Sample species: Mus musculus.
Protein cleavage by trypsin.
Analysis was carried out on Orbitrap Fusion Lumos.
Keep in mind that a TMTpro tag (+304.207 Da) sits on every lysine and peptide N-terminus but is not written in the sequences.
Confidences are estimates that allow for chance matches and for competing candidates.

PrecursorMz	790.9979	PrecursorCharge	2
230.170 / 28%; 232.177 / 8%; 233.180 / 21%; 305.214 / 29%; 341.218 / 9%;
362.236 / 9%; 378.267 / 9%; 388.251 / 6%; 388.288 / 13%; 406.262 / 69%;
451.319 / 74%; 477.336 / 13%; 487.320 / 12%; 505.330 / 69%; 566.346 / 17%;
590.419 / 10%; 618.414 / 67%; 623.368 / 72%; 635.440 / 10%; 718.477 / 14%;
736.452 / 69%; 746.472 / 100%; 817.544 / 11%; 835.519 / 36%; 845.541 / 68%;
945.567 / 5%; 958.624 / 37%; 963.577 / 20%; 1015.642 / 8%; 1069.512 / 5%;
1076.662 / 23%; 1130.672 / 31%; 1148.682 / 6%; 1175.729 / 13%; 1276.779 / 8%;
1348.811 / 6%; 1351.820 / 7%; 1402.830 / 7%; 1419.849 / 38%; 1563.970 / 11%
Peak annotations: 451.319 [y1 +K] | 566.346 [y2 +D] | 623.368 [y3 +G] | 736.452 [y4 +L] | 835.519 [y5 +V] | 963.577 [y6 +Q] | 1076.662 [y7 +L] | 1175.729 [y8 +V] | 406.262 [b1 +T] | 505.330 [b2 +V] | 618.414 [b3 +L] | 746.472 [b4 +Q] | 845.541 [b5 +V] | 958.624 [b6 +L] | 1015.642 [b7 +G] | 1130.672 [b8 +D] | 945.567 [y6-H2O] | 487.320 [b2-H2O] | 378.267 [a1] | 477.336 [a2] | 590.419 [a3] | 718.477 [a4] | 817.544 [a5] | 341.218 [internal-VLQ] | 305.214 [tag ion]
Likeliest peptide: TVLQVLGDK, very high, 99%
Formula: C59[13C]14H127N13[15N]4O20
Monoisotopic mass: 1579.9794 Da
Bond coverage: 8 of 8
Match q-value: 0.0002
From protein: Megakaryocyte and platelet inhibitory receptor G6b (Mpig6b, D7PDD4)
Precursor neutral mass: 1579.981 Da
Residues whose order the peaks leave open: none